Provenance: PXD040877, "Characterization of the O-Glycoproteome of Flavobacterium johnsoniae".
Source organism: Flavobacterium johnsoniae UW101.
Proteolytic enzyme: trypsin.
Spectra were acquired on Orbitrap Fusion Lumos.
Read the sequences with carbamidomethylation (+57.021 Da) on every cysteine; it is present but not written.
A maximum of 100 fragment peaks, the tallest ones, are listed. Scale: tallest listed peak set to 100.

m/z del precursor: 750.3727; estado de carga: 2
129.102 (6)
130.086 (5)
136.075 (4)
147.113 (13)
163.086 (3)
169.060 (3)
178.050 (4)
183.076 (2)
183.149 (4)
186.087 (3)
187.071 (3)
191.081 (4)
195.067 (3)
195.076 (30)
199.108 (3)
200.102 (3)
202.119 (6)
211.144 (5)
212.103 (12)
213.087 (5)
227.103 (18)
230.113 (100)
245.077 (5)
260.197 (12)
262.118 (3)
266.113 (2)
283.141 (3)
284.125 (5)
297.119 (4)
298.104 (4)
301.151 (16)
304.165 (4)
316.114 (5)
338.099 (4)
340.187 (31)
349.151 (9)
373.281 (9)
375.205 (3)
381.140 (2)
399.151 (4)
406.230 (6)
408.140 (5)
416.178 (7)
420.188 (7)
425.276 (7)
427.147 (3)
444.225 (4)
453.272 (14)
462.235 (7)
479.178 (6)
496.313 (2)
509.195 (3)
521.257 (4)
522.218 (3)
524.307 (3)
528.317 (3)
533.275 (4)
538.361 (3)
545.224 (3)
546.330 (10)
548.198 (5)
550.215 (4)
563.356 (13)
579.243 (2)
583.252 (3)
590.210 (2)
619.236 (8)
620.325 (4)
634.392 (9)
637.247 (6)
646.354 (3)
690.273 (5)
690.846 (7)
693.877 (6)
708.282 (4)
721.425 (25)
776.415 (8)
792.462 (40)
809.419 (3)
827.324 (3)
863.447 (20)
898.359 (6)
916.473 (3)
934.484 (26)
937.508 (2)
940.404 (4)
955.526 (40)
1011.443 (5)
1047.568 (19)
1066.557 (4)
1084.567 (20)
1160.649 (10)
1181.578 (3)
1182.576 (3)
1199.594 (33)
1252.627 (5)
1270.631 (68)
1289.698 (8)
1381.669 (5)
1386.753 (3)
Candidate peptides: {"TQADEYASAW[Trp->Kynurenin]LLK": "90%"}
Modified residues: oxidation to kynurenine on W10; Molecular formula: C67H102N16O23; Calculated mass: 1498.7304 Da; Share of listed intensity explained: 62%; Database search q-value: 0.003; Species: Flavobacterium johnsoniae; Order not shown by the fragments: T1-Q2
Ion assignments:
147.113: y1
260.197: y2
373.281: y3
563.356: y4
634.392: y5
721.425: y6
792.462: y7
955.526: y8
1084.567: y9
1199.594: y10
1270.631: y11
230.113: b2
301.151: b3
416.178: b4
545.224: b5
708.282: b6
129.102: y1-H2O
130.086: y1-NH3
546.330: y4-NH3
937.508: y8-H2O
1066.557: y9-H2O
1181.578: y10-H2O
1182.576: y10-NH3
1252.627: y11-H2O
1381.669: y12-NH3
690.846: y12-H2O²⁺
212.103: b2-H2O
213.087: b2-NH3
283.141: b3-H2O
284.125: b3-NH3
399.151: b4-NH3
690.273: b6-H2O
202.119: a2
187.071: internal AD
200.102: internal QA
245.077: internal DE
262.118: internal AW[Trp->Kynurenin]
298.104: internal ADE-H2O
304.165: internal W[Trp->Kynurenin]L
316.114: internal ADE
349.151: internal SAW[Trp->Kynurenin]
375.205: internal AW[Trp->Kynurenin]L
408.140: internal DEY
420.188: internal ASAW[Trp->Kynurenin]
462.235: internal SAW[Trp->Kynurenin]L
479.178: internal ADEY
136.075: imm(Y)